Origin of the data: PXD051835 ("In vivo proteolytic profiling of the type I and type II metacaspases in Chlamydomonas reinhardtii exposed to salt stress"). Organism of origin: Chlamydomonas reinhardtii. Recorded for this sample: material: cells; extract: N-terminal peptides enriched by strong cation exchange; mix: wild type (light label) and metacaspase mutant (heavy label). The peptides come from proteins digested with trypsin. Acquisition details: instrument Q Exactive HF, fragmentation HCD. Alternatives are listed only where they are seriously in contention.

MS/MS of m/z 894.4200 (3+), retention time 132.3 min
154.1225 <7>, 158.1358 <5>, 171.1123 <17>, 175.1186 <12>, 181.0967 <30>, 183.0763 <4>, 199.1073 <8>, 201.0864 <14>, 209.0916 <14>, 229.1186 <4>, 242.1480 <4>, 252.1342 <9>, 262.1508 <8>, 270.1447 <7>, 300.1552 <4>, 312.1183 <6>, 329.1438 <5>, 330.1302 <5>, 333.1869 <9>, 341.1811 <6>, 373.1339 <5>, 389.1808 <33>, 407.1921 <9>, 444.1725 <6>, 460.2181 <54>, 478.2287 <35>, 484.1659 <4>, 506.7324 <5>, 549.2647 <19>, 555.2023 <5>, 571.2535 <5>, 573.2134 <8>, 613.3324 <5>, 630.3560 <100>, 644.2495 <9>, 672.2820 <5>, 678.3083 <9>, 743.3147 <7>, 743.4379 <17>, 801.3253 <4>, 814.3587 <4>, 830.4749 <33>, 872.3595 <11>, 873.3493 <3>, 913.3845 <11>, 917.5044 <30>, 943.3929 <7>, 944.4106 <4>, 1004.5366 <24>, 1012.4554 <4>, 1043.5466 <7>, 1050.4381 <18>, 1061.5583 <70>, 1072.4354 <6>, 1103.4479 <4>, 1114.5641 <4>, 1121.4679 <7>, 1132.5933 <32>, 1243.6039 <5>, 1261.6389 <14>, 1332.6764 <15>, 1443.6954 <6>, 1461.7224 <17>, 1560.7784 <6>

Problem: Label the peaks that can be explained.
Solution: 175.12 y1 +R, 262.15 y2 +S, 333.19 y3 +A, 630.36 y6 +PSL, 743.44 y7 +L, 830.47 y8 +S, 917.50 y9 +S, 1004.54 y10 +S, 1061.56 y11 +G, 1132.59 y12 +A, 1261.64 y13 +E, 1332.68 y14 +A, 1461.72 y15 +E, 1560.78 y16 +V, 209.09 b2 +(pyro)-QP, 407.19 b4 +PT, 478.23 b5 +A, 549.26 b6 +A, 678.31 b7 +E, 1050.44 b10 +DQE, 1121.47 b11 +A, 613.33 y6-NH3, 1043.55 y11-H2O, 1443.70 y15-H2O, 389.18 b4-H2O, 460.22 b5-H2O, 181.10 a2, 171.11 int. AV, 183.08 int. AE-H2O, 199.11 int. PT, 201.09 int. AE, 229.12 int. VE, 252.13 int. PTA-H2O, 270.14 int. PTA, 300.16 int. EAV, 312.12 int. EAE-H2O, 329.14 int. QEA, 330.13 int. EAE, 341.18 int. PTAA, 373.13 int. EDQ, 444.17 int. AEDQ

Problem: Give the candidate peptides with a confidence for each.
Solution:
1) (pyro)-QPPTAAEDQEAVEAEAGSSSLPSLASR (secure)

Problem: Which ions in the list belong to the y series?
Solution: y1, y2, y3, y6, y7, y8, y9, y10, y11, y12, y13, y14, y15 and y16.

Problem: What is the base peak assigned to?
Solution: The ion observed at m/z 630.3560 is y6. It represents the last 6 residues (PSLASR), charge 1+.

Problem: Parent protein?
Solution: Uncharacterized protein (CHLRE_06g285850v5, A0A2K3DPZ3), residues 116 to 142.

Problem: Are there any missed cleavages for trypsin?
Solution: The peptide contains none.